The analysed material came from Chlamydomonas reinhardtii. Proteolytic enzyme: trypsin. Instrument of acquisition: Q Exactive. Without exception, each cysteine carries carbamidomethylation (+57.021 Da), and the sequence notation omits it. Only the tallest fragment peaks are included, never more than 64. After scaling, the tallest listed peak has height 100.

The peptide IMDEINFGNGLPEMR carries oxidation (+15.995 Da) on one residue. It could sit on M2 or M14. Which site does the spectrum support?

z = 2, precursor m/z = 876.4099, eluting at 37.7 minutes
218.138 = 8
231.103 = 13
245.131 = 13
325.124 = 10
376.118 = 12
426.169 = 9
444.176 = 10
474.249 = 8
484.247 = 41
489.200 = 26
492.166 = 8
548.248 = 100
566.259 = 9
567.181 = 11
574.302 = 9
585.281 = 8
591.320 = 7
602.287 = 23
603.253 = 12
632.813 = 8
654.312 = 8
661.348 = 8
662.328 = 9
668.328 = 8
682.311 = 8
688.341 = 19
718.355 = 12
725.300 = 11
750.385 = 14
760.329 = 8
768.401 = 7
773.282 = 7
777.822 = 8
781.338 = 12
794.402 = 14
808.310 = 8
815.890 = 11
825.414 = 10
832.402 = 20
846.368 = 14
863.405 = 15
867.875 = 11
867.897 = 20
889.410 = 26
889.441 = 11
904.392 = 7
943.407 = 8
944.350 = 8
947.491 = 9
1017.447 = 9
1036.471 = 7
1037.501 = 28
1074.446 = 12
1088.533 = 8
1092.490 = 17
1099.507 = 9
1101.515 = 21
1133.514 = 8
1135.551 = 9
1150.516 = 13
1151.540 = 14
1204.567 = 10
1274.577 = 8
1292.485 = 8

M14 accounts for b4 at 489.200, y4 at 548.248 and y8 at 889.410, which M2 cannot do. The peptide is IMDEINFGNGLPEM(+15.99)R, with the modification on M14.

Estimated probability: 99%
Peak assignments: 548.248 y4 | 484.247 y4-CH4SO | 889.410 y8 | 489.200 b4 | 602.287 b5 | 832.402 y7 | 867.897 precursor-NH3²⁺ | 863.405 b7 | 846.368 b7-NH3 | 1150.516 y10 | 245.131 b2 | 376.118 internal-MDE | 718.355 y6 | 1074.446 b10-NH3 | 825.414 y8-CH4SO | 1204.567 b11 | 1017.447 b9-NH3 | 1133.514 y10-NH3 | 768.401 y7-CH4SO | 1036.471 y9